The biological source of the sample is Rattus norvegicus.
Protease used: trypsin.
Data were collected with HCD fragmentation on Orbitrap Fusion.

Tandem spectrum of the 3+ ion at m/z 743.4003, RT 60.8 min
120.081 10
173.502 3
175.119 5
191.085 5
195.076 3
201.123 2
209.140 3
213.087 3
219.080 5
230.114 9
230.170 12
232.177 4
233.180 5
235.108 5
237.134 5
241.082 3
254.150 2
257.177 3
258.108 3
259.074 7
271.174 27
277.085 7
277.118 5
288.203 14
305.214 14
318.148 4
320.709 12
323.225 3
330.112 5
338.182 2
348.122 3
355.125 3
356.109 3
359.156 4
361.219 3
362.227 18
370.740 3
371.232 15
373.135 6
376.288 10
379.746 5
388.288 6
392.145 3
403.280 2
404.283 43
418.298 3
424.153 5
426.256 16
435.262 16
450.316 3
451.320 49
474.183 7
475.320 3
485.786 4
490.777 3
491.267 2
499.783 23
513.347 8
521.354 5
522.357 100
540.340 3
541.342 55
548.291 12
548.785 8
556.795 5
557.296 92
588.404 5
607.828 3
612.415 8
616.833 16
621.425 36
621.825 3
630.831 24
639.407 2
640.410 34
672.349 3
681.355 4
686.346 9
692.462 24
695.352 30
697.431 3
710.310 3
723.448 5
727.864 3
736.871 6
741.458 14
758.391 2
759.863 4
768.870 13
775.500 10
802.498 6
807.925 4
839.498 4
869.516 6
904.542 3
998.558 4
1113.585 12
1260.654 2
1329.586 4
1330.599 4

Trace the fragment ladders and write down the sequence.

Converting the precursor at m/z 743.4003 (3+) to neutral mass gives 2227.179 Da.

y-ion ladder, read starting at the C-terminus, from H2O plus a proton (19.018):
y1 451.320: +432.302 = K(+304.21)
y2 522.357: +71.037 = A
y3 621.425: +99.068 = V
y4 692.462: +71.037 = A
y5 839.498: +147.036 = M(+15.99)
Interval from the last y ion to the full peptide (MH+): 1388.69 = an unread stretch

For the b series, read from the N-terminus and start from a proton (1.007):
b1 404.283: +403.276 = V with the terminal +304.21
b2 541.342: +137.059 = H
b3 640.410: +99.068 = V
b4 741.458: +101.048 = T
b5 869.516: +128.058 = Q
b6 998.558: +129.042 = E
b7 1113.585: +115.027 = D
b8 1260.654: +147.069 = F

Given the precursor mass, the b ion at 1260.654 and the y ion at 839.498 break bonds that are 129.04 apart: E

We match the spectrum to [+304.2071]-VHVTQEDFEM[+15.9949]AVAK[+304.2071], calculated mass 2227.180 Da.

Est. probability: 99%
Peak labels:
mz,ion
120.081,imm(F)
191.085,M[+15.9949]A-CO internal
201.123,VT internal
209.140,HV-CO internal
219.080,M[+15.9949]A internal
230.114,TQ internal
237.134,HV internal
258.108,QE internal
259.074,EM[+15.9949]-H2O internal
271.174,b(2)(2+)
277.085,EM[+15.9949] internal
277.118,FE internal
305.214,tag ion
318.148,M[+15.9949]AV internal
320.709,b(3)(2+)
330.112,EM[+15.9949]A-H2O internal
338.182,HVT internal
348.122,EM[+15.9949]A internal
355.125,QED-H2O internal
359.156,TQE internal
362.227,b(4)-H2O(2+)
371.232,b(4)(2+)
373.135,QED internal
376.288,a(1)
392.145,EDF internal
404.283,b(1)
424.153,FEM[+15.9949] internal
426.256,b(5)-H2O(2+)
435.262,b(5)(2+)
451.320,y(1)
474.183,TQED internal
490.777,b(6)-H2O(2+)
491.267,b(6)-NH3(2+)
499.783,b(6)(2+)
513.347,a(2)
522.357,y(2)
541.342,b(2)
548.291,b(7)-H2O(2+)
548.785,b(7)-NH3(2+)
557.296,b(7)(2+)
612.415,a(3)
621.425,y(3)
621.825,b(8)-H2O(2+)
630.831,b(8)(2+)
640.410,b(3)
686.346,b(9)-H2O(2+)
692.462,y(4)
695.352,b(9)(2+)
723.448,b(4)-H2O
741.458,b(4)
759.863,b(10)-H2O(2+)
768.870,b(10)(2+)
775.500,y(5)-CH4SO
839.498,y(5)
869.516,b(5)
904.542,y(6)-CH4SO
998.558,b(6)
1113.585,b(7)
1260.654,b(8)